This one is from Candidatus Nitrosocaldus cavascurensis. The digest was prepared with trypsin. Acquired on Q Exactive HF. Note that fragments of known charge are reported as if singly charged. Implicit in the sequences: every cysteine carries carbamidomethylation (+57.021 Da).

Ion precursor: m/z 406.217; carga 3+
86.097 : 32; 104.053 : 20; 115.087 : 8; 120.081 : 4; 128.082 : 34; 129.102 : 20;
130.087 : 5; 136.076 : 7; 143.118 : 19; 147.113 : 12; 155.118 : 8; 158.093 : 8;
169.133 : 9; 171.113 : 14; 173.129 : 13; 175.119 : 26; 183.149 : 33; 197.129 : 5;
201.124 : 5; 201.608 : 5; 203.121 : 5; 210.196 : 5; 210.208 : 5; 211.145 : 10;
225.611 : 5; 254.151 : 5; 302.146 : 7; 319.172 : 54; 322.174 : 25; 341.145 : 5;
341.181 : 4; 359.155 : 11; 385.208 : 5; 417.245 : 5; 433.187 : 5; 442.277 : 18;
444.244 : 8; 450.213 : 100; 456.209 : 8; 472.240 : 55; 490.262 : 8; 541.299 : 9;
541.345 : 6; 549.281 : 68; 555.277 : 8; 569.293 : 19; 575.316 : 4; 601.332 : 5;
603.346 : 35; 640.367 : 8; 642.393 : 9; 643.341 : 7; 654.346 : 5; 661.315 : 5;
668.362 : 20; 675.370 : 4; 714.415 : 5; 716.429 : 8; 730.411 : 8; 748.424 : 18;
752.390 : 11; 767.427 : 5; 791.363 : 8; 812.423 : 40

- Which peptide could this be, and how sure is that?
  DKDIPVVMGSR
Match confidence: 0.99
Runners-up: none

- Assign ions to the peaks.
  86.097 imm(L/I); 104.053 imm(M); 158.093 y1-NH3; 169.133 PV-CO internal; 175.119 y1; 183.149 IP-CO internal; 197.129 PV internal; 211.145 IP internal; 225.611 y4++; 302.146 y3-NH3; 319.172 y3; 341.145 b3-H2O; 359.155 b3; 433.187 y4-NH3; 444.244 a4; 450.213 y4; 472.240 b4; 541.299 a5; 549.281 y5; 569.293 b5; 640.367 a6; 668.362 b6; 767.427 b7

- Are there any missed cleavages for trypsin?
  1 missed, following K2.

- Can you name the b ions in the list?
  b3, b4, b5, b6 and b7.

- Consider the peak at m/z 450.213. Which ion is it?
  The peak at m/z 450.213 is y4: the last 4 residues (MGSR), charge 1+.

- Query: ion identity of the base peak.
  m/z 450.213 is y4: the last 4 residues (MGSR), charge 1+.